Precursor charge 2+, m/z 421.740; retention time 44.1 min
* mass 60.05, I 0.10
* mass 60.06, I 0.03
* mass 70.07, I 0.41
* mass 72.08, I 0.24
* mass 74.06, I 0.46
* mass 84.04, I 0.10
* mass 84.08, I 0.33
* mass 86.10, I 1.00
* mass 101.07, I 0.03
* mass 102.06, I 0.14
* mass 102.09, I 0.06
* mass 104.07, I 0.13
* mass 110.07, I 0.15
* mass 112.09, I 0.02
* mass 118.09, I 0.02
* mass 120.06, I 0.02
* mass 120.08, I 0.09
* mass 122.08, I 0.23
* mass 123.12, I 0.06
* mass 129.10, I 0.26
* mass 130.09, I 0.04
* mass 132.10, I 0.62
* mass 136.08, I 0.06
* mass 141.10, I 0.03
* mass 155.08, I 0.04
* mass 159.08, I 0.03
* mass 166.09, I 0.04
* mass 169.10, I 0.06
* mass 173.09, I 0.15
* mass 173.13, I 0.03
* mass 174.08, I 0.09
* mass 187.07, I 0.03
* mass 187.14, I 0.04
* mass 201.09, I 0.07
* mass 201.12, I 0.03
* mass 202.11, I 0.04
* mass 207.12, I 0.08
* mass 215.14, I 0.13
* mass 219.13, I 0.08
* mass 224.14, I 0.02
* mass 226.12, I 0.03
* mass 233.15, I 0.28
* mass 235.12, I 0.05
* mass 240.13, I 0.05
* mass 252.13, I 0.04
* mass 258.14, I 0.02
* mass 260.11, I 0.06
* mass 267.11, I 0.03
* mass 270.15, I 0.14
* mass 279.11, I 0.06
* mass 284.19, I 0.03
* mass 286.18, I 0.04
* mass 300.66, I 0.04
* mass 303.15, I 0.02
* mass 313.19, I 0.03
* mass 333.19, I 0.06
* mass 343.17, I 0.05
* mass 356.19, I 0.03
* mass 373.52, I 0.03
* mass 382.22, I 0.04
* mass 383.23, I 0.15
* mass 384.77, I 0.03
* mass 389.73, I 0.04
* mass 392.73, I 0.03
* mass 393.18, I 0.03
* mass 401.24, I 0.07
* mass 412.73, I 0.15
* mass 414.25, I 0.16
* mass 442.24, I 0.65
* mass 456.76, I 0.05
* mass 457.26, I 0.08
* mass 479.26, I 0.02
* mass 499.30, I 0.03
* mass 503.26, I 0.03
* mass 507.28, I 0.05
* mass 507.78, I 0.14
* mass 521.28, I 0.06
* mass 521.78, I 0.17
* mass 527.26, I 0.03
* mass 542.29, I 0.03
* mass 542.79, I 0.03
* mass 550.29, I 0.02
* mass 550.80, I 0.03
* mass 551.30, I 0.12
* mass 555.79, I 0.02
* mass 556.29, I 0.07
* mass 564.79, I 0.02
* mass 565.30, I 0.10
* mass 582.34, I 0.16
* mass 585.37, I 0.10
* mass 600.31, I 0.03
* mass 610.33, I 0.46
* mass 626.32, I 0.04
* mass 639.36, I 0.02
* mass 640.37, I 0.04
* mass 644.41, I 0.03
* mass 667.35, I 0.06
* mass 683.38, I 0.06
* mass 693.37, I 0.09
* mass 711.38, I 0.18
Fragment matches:
y1 132.10
y2 233.15
y4 401.24
b3 343.17
b4 442.24
b5++ 270.15
b6 610.33
b7 711.38
b7++ 356.19
y2-H2O 215.14
y3-H2O 286.18
y4-H2O 383.23
b5-H2O 521.28
b7-H2O 693.37
a4 414.25
a6 582.34
a7 683.38
parent-H2O++ 412.73
internal PA-CO 141.10
internal AT-H2O 155.08
internal DA-CO 159.08
internal PA 169.10
internal AT 173.09
internal DA 187.07
imm. P 70.07
imm. V 72.08
imm. T 74.06
imm. L/I 86.10
imm. R-NH3 112.09
Peptide: RDAVPATL 0.95
Modifications: none; Calculated monoisotopic mass: 841.4658 Da; Intensity explained: 57%; Cleavages seen: 5 of 7; Observed mass: 841.465 Da

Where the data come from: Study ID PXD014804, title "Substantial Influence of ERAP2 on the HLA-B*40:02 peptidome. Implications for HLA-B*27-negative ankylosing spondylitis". Sample organism: Homo sapiens. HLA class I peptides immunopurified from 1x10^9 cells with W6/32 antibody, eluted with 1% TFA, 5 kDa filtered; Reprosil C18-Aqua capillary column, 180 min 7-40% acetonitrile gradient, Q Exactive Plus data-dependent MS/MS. These are peptides measured without any protease digest. Fragmentation was done with HCD.